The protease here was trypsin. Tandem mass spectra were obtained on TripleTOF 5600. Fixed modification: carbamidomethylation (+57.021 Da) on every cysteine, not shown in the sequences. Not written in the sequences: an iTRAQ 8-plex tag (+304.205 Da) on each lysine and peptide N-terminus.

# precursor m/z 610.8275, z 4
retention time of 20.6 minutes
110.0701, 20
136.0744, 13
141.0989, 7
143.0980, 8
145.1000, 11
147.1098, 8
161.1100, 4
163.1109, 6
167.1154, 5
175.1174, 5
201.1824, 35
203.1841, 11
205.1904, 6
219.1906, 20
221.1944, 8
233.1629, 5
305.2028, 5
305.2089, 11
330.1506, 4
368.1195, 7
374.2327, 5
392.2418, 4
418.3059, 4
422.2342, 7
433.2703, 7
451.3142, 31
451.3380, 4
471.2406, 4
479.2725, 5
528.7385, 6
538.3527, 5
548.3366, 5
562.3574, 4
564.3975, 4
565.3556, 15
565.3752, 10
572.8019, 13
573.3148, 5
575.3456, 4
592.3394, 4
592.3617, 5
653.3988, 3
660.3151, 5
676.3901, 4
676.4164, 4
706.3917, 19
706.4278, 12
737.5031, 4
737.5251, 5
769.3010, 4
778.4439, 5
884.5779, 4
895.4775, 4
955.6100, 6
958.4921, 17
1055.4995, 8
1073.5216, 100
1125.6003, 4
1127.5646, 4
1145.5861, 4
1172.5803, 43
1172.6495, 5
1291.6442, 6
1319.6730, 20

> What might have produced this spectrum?
SSLNHDDVFILDSQNK
How sure: very high, 99%

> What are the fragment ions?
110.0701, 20 imm. H
136.0744, 13 ?
141.0989, 7 ?
143.0980, 8 ?
145.1000, 11 ?
147.1098, 8 ?
161.1100, 4 ?
163.1109, 6 ?
167.1154, 5 ?
175.1174, 5 ?
201.1824, 35 ?
203.1841, 11 ?
205.1904, 6 ?
219.1906, 20 ?
221.1944, 8 ?
233.1629, 5 ?
305.2028, 5 ?
305.2089, 11 ?
330.1506, 4 ?
368.1195, 7 HDD internal
374.2327, 5 ?
392.2418, 4 b1
418.3059, 4 ?
422.2342, 7 b5++
433.2703, 7 ?
451.3142, 31 y1
451.3380, 4 ?
471.2406, 4 b6-NH3++
479.2725, 5 b2
528.7385, 6 b7-NH3++
538.3527, 5 ?
548.3366, 5 y2-NH3
562.3574, 4 ?
564.3975, 4 ?
565.3556, 15 y2
565.3752, 10 ?
572.8019, 13 ?
573.3148, 5 ?
575.3456, 4 ?
592.3394, 4 ?
592.3617, 5 b3
653.3988, 3 ?
660.3151, 5 ?
676.3901, 4 y3-NH3
676.4164, 4 ?
706.3917, 19 b4
706.4278, 12 ?
737.5031, 4 ?
737.5251, 5 ?
769.3010, 4 ?
778.4439, 5 ?
884.5779, 4 ?
895.4775, 4 y5
955.6100, 6 ?
958.4921, 17 b6
1055.4995, 8 b7-H2O
1073.5216, 100 b7
1125.6003, 4 ?
1127.5646, 4 ?
1145.5861, 4 ?
1172.5803, 43 b8
1172.6495, 5 ?
1291.6442, 6 ?
1319.6730, 20 b9